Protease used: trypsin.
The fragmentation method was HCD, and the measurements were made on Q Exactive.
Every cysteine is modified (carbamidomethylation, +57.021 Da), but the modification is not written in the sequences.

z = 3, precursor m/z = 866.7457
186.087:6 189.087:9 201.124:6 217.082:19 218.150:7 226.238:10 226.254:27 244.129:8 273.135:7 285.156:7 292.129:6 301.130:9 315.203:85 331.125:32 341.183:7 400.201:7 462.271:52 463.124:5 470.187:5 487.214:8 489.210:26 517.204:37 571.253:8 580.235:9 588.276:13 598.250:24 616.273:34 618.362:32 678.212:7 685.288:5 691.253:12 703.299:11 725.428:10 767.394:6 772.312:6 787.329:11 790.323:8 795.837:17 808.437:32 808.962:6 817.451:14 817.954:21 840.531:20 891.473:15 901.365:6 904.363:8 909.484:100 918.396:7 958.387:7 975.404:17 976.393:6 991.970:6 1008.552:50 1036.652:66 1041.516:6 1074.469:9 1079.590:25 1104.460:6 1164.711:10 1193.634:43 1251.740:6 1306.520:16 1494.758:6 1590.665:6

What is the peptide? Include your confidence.
SENWVSNTGESDVNAVTW[Trp->Kynurenin]GVFPAK
Confidence in the match: 90%
Could also be: n/a

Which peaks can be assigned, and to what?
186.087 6 int. NA
189.087 9 a2
201.124 6 y2-NH3
217.082 19 b2
218.150 7 y2
226.238 10 unknown
226.254 27 unknown
244.129 8 unknown
273.135 7 int. NW-CO
285.156 7 int. VNA
292.129 6 int. TW[Trp->Kynurenin]
301.130 9 int. NW
315.203 85 y3
331.125 32 b3
341.183 7 unknown
400.201 7 int. NWV
462.271 52 y4
463.124 5 unknown
470.187 5 unknown
487.214 8 unknown
489.210 26 a4
517.204 37 b4
571.253 8 unknown
580.235 9 unknown
588.276 13 a5
598.250 24 unknown
616.273 34 b5
618.362 32 y6
678.212 7 unknown
685.288 5 b6-H2O
691.253 12 unknown
703.299 11 b6
725.428 10 unknown
767.394 6 unknown
772.312 6 unknown
787.329 11 unknown
790.323 8 unknown
795.837 17 unknown
808.437 32 y7
808.962 6 unknown
817.451 14 unknown
817.954 21 unknown
840.531 20 unknown
891.473 15 y8-H2O
901.365 6 b8-NH3
904.363 8 unknown
909.484 100 y8
918.396 7 b8
958.387 7 b9-NH3
975.404 17 unknown
976.393 6 unknown
991.970 6 y19 2+
1008.552 50 y9
1036.652 66 unknown
1041.516 6 y20 2+
1074.469 9 unknown
1079.590 25 y10
1104.460 6 b10
1164.711 10 unknown
1193.634 43 y11
1251.740 6 unknown
1306.520 16 b12
1494.758 6 y14
1590.665 6 b15

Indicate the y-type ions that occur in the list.
y2, y3, y4, y6, y7, y8, y9, y10, y11, y14, y19 and y20.